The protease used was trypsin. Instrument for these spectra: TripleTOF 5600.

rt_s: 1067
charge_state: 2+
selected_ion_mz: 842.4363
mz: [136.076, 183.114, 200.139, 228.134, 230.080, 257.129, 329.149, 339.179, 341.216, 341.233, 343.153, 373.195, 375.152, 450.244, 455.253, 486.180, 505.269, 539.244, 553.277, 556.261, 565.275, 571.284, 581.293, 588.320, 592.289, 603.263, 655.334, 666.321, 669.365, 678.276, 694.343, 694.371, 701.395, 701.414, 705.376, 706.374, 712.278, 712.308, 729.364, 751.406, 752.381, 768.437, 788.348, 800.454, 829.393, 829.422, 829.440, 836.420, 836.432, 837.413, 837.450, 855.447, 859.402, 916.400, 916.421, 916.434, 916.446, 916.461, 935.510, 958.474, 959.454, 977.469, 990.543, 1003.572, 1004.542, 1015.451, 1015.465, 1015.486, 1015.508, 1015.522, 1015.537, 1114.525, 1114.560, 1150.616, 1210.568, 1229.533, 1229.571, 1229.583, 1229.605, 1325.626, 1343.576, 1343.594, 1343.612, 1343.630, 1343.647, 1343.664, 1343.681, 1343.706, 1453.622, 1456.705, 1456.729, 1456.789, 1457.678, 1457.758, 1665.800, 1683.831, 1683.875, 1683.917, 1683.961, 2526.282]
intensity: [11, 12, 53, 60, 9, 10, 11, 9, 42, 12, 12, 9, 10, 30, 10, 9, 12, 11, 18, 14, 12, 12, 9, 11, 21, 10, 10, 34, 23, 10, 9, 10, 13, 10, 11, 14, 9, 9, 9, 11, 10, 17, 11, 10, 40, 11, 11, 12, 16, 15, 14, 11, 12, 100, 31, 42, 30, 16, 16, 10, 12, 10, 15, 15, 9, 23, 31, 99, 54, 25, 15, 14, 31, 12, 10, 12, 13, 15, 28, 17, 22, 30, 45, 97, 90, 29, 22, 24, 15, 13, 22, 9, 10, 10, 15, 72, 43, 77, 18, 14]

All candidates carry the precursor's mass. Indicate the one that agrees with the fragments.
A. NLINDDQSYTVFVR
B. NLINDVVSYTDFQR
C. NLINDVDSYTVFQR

NLINDVVSYTDFQR (B).

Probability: 0.90
Fragment assignments: immonium Y = 136.076 | a2 = 200.139 | b2 = 228.134 | internal-NDV = 329.149 | b3 = 341.216 | y3 = 450.244 | b4 = 455.253 | y4 = 565.275 | y5 = 666.321 | b6 = 669.365 | b7-NH3 = 751.406 | b7 = 768.437 | y6 = 829.393 | b8-H2O = 837.450 | b8 = 855.447 | y7 = 916.421 | y8 = 1015.486 | y9 = 1114.560 | y10 = 1229.583 | y11-H2O = 1325.626 | y11 = 1343.630 | y12 = 1456.705 | prec = 1683.831